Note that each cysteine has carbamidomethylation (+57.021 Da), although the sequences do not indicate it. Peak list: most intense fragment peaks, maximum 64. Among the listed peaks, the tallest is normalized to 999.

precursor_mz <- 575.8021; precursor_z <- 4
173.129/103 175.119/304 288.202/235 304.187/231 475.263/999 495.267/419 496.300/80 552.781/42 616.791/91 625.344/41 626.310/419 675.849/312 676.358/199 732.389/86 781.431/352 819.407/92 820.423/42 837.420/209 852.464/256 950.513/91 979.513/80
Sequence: SGLHVQSQLVFDHAGVEHALR
How sure: near certain
Mods: none; Chemical formula: C101H158N32O30; Theoretical neutral mass: 2299.1822 Da; Mass error: -1.2 ppm; Share of listed intensity explained: 63%; Backbone bonds with an ion: 11 of 20; Protein's organism: Pseudomonas putida; Observed mass: 2299.179 Da
Interpreted peaks: 175.119 is y1 | 288.202 is y2 | 496.300 is y4 | 625.344 is y5 | 781.431 is y7 | 852.464 is y8 | 495.267 is y9^2+ | 552.781 is y10^2+ | 626.310 is y11^2+ | 675.849 is y12^2+ | 732.389 is y13^2+ | 837.420 is b8 | 950.513 is b9 | 819.407 is b8-18

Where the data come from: The biological material was derived from Pseudomonas putida KT2440. The sample: strain: PaW85 (KT2440 isogenic); material: whole cells; genotype: truA deletion; medium: M9 glucose + casamino acids; time: mid-log phase. Protease used: trypsin. Data acquired on LTQ Orbitrap XL.